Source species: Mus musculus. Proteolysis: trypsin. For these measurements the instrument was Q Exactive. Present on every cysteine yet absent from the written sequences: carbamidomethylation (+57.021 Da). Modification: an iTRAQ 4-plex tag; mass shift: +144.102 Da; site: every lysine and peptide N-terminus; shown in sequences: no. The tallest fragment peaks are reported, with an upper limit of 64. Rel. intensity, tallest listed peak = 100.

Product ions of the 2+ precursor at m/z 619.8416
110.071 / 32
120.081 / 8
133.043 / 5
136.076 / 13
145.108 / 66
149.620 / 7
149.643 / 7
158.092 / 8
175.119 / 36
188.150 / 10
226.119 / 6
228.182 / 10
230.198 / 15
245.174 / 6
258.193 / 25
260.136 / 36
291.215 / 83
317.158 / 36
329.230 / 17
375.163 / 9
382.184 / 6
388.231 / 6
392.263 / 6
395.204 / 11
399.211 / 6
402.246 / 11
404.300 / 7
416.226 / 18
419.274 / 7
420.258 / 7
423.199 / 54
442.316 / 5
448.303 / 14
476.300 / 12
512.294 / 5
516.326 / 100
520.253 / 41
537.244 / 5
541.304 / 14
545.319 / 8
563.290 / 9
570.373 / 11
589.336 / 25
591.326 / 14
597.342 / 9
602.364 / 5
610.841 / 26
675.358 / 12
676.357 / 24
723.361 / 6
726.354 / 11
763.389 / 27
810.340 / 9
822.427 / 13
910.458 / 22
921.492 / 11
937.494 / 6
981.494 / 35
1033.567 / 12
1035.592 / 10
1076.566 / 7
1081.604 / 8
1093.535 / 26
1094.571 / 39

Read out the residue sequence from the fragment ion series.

The precursor ion (m/z 619.8416, charge 2+) has a neutral mass of 1237.669 Da.

Series: y; read from: C-terminus; start: water plus a proton (19.018):
y1 291.215: +272.197 = K(+144.10)
y2 419.274: +128.059 = Q
y3 516.326: +97.052 = P
y4 676.357: +160.031 = C(+57.02)
y5 763.389: +87.032 = S
y6 910.458: +147.069 = F
y7 981.494: +71.036 = A
How far from the last y ion to MH+? 257.18 = L/I with the terminal +144.10

b series from the N-terminal end, starting value H+ (1.007):
b1 258.193: +257.186 = L/I with the terminal +144.10
b2 329.230: +71.037 = A
b3 476.300: +147.070 = F
b5 723.361: +247.061 = maybe C(+57.02) + S; order not shown
Spacing between the final b ion and MH+ minus water: 497.30 = an unassigned stretch

The peptide matched here is IAFSCPQK; its mass is calculated as 1237.673 Da. The steps do not tell L from I, so the letters chosen there are not shown by the ladders.

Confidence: high, 99%
Annotated peaks:
516.326 → y3
291.215 → y1
145.108 → intact tag
981.494 → y7
763.389 → y5
610.841 → precursor-18^2+
258.193 → b1
676.357 → y4
910.458 → y6
329.230 → b2
230.198 → a1
448.303 → a3
476.300 → b3
402.246 → y2-17
120.081 → Imm-F
545.319 → b4-18
419.274 → y2
723.361 → b5
133.043 → Imm-C(cam)